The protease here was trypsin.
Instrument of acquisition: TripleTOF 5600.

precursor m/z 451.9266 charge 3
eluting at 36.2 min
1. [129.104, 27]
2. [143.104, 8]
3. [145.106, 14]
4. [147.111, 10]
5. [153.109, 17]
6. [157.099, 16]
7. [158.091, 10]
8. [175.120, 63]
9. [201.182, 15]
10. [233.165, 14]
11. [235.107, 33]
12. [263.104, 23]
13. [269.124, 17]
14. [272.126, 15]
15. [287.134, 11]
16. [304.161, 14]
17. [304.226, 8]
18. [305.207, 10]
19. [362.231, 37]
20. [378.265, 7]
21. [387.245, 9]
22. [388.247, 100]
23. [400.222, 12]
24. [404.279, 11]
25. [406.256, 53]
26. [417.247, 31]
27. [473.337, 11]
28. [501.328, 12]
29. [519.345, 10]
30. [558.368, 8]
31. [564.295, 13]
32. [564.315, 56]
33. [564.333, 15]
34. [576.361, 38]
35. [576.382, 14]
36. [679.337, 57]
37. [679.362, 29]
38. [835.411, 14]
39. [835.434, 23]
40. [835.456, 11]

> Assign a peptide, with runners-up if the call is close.
[iTRAQ8plex]-TIGVDFLER 99%

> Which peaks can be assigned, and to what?
  129.104 GV-CO internal
  157.099 GV internal
  158.091 y1-NH3
  175.120 y1
  235.107 DF-CO internal
  263.104 DF internal
  272.126 GVD internal
  287.134 y2-NH3
  304.161 y2
  378.265 a1
  400.222 y3-NH3
  406.256 b1
  417.247 y3
  501.328 b2-H2O
  519.345 b2
  564.315 y4
  576.361 b3
  679.337 y5
  835.434 y7

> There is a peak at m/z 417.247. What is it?
For m/z 417.247, the assignment is y3: the last 3 residues (LER), charge 1+.

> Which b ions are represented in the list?
b1, b2 and b3.